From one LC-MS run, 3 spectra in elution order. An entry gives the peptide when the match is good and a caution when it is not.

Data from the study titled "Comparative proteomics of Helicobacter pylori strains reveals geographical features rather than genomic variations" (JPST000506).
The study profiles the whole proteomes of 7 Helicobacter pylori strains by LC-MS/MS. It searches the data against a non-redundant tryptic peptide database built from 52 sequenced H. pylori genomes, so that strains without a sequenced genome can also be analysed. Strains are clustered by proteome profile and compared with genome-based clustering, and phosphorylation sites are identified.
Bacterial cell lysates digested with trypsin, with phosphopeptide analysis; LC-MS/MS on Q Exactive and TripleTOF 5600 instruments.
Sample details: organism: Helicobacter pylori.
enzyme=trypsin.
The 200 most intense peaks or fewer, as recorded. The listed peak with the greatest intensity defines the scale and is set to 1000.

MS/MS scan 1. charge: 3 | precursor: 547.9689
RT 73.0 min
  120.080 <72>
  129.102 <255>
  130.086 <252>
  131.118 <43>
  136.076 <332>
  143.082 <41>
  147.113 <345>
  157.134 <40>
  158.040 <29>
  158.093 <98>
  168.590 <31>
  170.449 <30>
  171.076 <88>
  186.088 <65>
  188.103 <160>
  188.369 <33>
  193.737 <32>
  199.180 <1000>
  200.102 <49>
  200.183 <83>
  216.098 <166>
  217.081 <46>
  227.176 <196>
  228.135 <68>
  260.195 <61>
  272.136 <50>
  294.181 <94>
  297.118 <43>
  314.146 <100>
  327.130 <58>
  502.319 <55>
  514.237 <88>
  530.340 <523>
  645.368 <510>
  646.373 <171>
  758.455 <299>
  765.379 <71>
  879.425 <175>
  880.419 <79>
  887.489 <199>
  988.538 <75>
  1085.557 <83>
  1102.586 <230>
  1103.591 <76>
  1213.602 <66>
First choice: IINAQNTEIN(deam)NLRK (fairly high)
Chemical formula: C69H120N22O24
Mass error: +0.2 ppm
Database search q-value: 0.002
Measured neutral mass: 1640.885 Da
Peak labels: 147.113 y1 | 530.340 y4 | 645.368 y5 | 758.455 y6 | 887.489 y7 | 988.538 y8 | 1102.586 y9 | 227.176 b2 | 129.102 y1-18 | 130.086 y1-17 | 1085.557 y9-17 | 199.180 a2 | 158.093 internal NA-28 | 186.088 internal NA | 188.103 internal NT-28 | 200.102 internal AQ | 216.098 internal NT | 228.135 internal IN | 314.146 internal NAQ | 200.183 a2 isotope | 646.373 y5 isotope | 1103.591 y9 isotope

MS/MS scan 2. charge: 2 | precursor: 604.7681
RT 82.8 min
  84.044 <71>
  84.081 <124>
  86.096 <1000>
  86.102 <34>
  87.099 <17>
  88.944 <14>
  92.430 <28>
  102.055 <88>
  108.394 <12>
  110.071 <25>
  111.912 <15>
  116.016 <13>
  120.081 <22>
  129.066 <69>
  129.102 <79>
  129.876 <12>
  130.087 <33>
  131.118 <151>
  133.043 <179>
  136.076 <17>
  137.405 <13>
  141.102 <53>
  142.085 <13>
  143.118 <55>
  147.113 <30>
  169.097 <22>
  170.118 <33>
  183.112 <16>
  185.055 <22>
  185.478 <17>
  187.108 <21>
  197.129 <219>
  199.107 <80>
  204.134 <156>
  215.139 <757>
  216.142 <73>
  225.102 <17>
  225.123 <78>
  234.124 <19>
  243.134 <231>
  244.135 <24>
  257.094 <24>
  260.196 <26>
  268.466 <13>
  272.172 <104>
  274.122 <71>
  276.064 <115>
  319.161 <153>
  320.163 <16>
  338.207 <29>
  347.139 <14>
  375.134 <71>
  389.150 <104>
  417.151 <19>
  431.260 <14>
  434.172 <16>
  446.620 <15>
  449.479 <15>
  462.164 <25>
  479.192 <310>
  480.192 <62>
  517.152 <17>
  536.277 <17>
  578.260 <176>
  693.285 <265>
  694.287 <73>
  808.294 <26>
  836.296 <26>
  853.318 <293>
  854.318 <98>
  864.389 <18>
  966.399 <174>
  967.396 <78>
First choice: EILC(cam)DVC(cam)D(cam)K (medium); or EILC(cam)DVC(cam)DK(cam) (very low)
Measured neutral mass: 1207.522 Da
Peak labels, taking the likeliest candidate: 147.113 y1 | 319.161 y2 | 479.192 y3 | 578.260 y4 | 693.285 y5 | 853.318 y6 | 966.399 y7 | 243.134 b2 | 129.102 y1-18 | 130.087 y1-17 | 462.164 y3-17 | 836.296 y6-17 | 225.123 b2-18 | 338.207 b3-18 | 102.055 a1 | 215.139 a2 | 274.122 internal LC(cam) | 276.064 internal C(cam)D | 375.134 internal C(cam)DV | 389.150 internal LC(cam)D | 84.044 imm(E-18) | 84.081 imm(K-17) | 86.096 imm(L/I) | 133.043 imm(C(cam)) | 87.099 imm(L/I) isotope | 216.142 a2 isotope | 244.135 b2 isotope | 320.163 y2 isotope | 480.192 y3 isotope | 694.287 y5 isotope | 854.318 y6 isotope | 967.396 y7 isotope

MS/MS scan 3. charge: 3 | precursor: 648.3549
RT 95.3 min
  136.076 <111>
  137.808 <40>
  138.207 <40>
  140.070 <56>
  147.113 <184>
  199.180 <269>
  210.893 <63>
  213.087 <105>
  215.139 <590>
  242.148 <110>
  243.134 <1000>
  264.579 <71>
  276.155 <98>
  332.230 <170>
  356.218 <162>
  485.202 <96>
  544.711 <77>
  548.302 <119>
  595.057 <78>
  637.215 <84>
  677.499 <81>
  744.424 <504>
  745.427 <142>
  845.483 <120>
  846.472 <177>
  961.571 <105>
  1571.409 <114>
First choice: IEIIQTSNAQTPVTDK(cam)K (very low); or IEILQTSNAQTPVTDK(cam)K (very low)
Measured neutral mass: 1942.043 Da
Peak labels, taking the likeliest candidate: 147.113 y1 | 332.230 y2 | 548.302 y4 | 744.424 y6 | 243.134 b2 | 356.218 b3 | 215.139 a2 | 242.148 internal IQ | 745.427 y6 isotope